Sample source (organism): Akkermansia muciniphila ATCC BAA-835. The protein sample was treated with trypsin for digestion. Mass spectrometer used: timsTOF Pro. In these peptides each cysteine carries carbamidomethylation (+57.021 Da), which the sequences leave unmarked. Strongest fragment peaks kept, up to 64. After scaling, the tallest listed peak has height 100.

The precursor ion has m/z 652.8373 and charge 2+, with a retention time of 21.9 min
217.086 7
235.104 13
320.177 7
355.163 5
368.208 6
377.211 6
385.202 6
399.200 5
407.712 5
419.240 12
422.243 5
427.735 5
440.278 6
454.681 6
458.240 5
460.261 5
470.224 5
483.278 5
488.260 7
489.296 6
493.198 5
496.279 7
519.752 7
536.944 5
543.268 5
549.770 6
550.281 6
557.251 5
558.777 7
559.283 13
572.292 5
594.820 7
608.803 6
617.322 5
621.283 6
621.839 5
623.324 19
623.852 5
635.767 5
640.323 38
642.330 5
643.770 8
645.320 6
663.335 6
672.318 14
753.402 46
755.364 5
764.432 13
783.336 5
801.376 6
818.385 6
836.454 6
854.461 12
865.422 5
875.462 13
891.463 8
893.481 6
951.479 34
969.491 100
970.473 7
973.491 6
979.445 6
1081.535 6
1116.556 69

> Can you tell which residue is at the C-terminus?
Alanine [A].

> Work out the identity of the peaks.
496.279 b5
640.323 b7
753.402 b8
854.461 b9
969.491 b10
1116.556 b11
377.211 b4-H2O
836.454 b9-H2O
951.479 b10-H2O

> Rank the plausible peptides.
VPTPTGSLTDFVA
Confidence in the match: 0.95
Competing matches: nothing close

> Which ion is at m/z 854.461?
mz=854.461; ion=b9; description=the first 9 residues (VPTPTGSLT), charge 1+

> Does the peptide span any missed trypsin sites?
None were missed.